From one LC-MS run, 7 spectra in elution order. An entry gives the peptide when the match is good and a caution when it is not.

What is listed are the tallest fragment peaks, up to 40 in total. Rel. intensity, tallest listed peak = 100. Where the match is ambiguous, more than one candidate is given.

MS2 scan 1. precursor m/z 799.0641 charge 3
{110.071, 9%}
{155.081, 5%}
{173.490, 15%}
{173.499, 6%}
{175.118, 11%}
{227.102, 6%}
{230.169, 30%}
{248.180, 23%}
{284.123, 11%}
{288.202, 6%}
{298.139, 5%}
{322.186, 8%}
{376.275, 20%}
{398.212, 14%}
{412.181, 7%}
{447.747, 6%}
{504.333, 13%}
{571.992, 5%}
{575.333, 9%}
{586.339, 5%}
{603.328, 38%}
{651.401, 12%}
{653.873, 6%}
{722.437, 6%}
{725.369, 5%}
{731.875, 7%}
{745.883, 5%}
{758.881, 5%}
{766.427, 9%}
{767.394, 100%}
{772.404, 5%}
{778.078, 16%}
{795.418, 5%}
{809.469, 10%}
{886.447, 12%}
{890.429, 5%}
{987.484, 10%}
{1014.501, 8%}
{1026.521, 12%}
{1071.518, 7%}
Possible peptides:
1) (tmt)-ESWGRSYRSSSSSTAC(cam)K(tmt) picked at isotope +1 | tentative
2) (tmt)-AAFSGTDFGRLFGVC(cam)NFGSR | doubtful
Interpreted peaks (best match):
230.169  whole tag
376.275  y1
398.212  y5^2+
731.875  y11^2+
795.418  y5

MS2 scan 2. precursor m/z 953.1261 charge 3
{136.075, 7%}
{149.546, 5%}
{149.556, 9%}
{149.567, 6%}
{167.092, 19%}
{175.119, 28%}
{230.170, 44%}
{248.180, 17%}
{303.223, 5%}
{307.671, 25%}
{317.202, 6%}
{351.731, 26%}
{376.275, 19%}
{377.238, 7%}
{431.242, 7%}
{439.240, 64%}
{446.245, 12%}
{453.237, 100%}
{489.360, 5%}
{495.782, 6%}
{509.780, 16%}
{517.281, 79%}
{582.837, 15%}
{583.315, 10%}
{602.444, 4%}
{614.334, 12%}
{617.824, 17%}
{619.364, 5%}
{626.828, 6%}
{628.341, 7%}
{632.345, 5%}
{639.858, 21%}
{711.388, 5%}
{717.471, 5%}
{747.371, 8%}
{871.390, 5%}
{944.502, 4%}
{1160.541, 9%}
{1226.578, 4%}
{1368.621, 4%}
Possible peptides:
1) (tmt)-SEAPPH(cam)IFSISDNAYQYM(ox)LTDR | tentative
Interpreted peaks:
136.075  Imm-Y
175.119  y1
230.170  whole tag
317.202  b1
446.245  b2
453.237  b6^2+
509.780  b7^2+
517.281  b3
583.315  b8^2+
614.334  b4
617.824  b9-H2O^2+
626.828  b9^2+
711.388  b5
1226.578  y10-CH4SO

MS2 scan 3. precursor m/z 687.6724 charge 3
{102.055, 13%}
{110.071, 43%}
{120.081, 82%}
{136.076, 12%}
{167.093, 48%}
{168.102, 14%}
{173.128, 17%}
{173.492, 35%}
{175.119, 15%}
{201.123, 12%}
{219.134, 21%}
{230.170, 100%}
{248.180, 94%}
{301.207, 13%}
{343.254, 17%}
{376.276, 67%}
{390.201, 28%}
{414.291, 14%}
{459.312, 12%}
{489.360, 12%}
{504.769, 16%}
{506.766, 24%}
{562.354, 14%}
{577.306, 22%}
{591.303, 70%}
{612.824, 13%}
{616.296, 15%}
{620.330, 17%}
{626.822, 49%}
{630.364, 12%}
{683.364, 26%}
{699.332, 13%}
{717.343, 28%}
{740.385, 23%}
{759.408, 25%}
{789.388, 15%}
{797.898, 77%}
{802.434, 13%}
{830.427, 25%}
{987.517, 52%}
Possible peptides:
1) (tmt)-AISEELDH(cam)ALNDM(ox)TSI | fairly confident
Interpreted peaks:
102.055  Imm-E
110.071  Imm-H
201.123  y2-H2O
219.134  y2
230.170  whole tag
301.207  b1
414.291  b2
591.303  b8^2+
626.822  b9^2+
630.364  b4
683.364  b10^2+
740.385  b11^2+
759.408  b5
789.388  b12-NH3^2+
797.898  b12^2+
987.517  b7

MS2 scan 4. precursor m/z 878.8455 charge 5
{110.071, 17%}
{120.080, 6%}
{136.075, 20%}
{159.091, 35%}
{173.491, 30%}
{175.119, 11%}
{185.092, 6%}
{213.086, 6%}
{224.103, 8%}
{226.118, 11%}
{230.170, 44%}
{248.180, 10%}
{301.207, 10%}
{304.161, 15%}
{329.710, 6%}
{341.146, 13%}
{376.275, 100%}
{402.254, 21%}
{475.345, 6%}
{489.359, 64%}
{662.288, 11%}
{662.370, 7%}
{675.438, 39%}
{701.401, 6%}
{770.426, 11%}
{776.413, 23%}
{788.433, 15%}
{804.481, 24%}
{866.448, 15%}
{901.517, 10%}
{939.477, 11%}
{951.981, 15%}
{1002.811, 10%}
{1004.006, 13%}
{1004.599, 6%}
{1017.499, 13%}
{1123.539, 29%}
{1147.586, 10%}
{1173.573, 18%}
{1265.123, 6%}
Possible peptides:
1) (tmt)-ATPYNYPVPLRDDGNMPDVPSHPQDPQGPSLEWLK(tmt) picked at isotope +1 | fairly confident
Interpreted peaks:
110.071  Imm-H
136.075  Imm-Y
159.091  Imm-W
185.092  int(PS)
213.086  int(PD)
226.118  int(PQ)
230.170  whole tag
301.207  b1
329.710  y3-NH3^2+
341.146  int(PQD)
376.275  y1
402.254  b2
489.359  y2
662.288  int(PSHPQD)
662.370  b4
675.438  y3
776.413  b5
804.481  y4
866.448  b13^2+
939.477  b6
951.981  b15^2+
1002.811  b25^3+
1004.599  y6
1017.499  b16^2+
1123.539  b18^2+
1265.123  b21^2+

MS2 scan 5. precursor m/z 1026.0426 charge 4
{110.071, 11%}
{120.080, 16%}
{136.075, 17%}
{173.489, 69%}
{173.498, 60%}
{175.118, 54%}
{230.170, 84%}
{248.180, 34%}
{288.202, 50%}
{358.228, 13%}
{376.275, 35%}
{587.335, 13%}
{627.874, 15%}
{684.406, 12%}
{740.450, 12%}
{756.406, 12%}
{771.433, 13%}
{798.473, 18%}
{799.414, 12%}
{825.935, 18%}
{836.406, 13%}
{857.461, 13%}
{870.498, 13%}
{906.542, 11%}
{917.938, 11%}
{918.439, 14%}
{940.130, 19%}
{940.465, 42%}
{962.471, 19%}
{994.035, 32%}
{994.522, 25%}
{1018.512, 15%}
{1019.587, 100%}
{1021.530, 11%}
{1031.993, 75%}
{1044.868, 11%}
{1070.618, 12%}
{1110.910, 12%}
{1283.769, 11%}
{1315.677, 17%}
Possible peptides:
1) (tmt)-QQTPDRPS(fo)PNM(ox)FYIDPEK(tmt)GDIVTVVSPALLDR | doubtful
2) (tmt)-QQTPDRP(ox)S(fo)PNMFYIDPEK(tmt)GDIVTVVSPALLDR | doubtful
3) (tmt)-QQTPDRPS(fo)P(ox)NMFYIDPEK(tmt)GDIVTVVSPALLDR | doubtful
Interpreted peaks (best match):
120.080  Imm-F
136.075  Imm-Y
175.118  y1
230.170  whole tag
358.228  b1
587.335  b3
684.406  y6
756.406  int(PEK(tmt)GD)
771.433  y7
799.414  b5
870.498  y8
906.542  y15^2+
918.439  b13^2+
940.465  b20^3+
1019.587  y17^2+
1021.530  precursor-H2O^4+
1044.868  b23^3+
1070.618  y10
1110.910  b25^3+

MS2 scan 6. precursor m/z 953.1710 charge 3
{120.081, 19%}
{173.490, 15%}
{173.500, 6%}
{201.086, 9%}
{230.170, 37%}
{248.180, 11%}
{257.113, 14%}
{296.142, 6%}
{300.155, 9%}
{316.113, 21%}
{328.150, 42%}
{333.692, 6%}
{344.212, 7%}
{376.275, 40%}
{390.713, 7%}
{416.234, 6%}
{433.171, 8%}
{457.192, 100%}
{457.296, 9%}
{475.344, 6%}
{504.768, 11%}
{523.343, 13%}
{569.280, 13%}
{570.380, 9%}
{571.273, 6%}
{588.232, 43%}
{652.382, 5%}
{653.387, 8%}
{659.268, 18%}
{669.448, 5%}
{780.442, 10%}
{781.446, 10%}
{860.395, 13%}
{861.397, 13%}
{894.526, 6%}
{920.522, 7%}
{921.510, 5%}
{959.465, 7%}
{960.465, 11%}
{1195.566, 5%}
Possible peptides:
1) (tmt)-LTPPLEDSRFHYGFNSNYLK(tmt) picked at isotope +1 | doubtful
2) (tmt)-LTPPLEDSRFHYGFN(deam)SNYLK(tmt) | doubtful
3) (tmt)-LTPPLEDSRFHYGFNSN(deam)YLK(tmt) | doubtful
Interpreted peaks (best match):
120.081  Imm-F
230.170  whole tag
376.275  y1
523.343  b3-H2O

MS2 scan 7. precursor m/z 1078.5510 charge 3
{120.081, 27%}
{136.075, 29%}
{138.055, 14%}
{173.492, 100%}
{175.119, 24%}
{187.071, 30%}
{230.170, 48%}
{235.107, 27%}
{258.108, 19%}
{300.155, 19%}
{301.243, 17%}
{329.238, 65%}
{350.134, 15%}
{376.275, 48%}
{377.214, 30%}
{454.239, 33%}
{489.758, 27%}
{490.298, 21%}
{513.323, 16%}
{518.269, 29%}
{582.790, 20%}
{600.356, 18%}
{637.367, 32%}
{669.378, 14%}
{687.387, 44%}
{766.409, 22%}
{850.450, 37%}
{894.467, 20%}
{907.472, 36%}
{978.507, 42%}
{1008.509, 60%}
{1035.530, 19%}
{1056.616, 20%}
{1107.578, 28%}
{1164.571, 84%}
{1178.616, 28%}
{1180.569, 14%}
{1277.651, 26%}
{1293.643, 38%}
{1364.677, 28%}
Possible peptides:
1) (tmt)-LGELNIGM(ox)DSLGNEVPALSQQC(cam)NGNK(tmt) picked at isotope +1 | tentative
2) (tmt)-GSPGAEC(cam)DLAEREALQRPGVPREEGAPR | doubtful
Interpreted peaks (best match):
230.170  whole tag
376.275  y1
582.790  y8^2+
894.467  y14^2+
1164.571  y8
1277.651  y9

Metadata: Sample: Sus scrofa domesticus. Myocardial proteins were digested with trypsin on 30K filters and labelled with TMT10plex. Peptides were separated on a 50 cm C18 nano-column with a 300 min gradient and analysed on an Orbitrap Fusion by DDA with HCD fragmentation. Sample details: strain: Large White; material: myocardial tissue. Protease for the digest: trypsin. Measured on Orbitrap Fusion (HCD).